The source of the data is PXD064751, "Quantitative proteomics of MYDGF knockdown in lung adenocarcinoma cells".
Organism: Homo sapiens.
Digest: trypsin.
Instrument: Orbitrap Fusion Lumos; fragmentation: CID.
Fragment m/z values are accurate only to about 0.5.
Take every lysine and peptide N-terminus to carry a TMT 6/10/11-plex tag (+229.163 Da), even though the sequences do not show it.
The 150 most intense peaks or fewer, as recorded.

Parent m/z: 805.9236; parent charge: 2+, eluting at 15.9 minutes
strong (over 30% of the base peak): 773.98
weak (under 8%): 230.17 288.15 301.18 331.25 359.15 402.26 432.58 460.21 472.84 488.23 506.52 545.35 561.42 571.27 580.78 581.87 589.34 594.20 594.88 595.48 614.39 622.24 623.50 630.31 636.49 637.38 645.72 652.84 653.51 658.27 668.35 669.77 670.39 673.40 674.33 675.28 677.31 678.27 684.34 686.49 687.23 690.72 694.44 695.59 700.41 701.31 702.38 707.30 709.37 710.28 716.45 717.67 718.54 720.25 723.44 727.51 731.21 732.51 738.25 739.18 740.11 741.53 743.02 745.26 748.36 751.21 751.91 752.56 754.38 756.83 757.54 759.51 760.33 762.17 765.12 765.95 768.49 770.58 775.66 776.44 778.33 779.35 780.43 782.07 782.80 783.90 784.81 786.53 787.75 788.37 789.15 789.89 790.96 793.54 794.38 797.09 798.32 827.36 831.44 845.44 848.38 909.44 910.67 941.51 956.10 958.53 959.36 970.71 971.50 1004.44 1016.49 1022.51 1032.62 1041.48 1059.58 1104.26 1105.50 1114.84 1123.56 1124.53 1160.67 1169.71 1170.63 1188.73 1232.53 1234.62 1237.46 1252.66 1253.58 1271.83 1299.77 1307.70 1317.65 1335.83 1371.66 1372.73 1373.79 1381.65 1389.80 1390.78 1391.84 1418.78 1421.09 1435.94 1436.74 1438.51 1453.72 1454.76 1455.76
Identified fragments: 732.51 b8^2+, 797.09 prec-H2O^2+
Ranking:
#1 EETIEKM(ox)QE (90%)
PTMs: oxidation on M7; Formula: C62[13C]8H117N13[15N]2O25S; Matched intensity: 4%; Cleavages seen: 1 of 8; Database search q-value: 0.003; Protein: Large ribosomal subunit protein uL24 (RPL26, P61254); Position in protein: 137-145; Observed mass: 1609.833 Da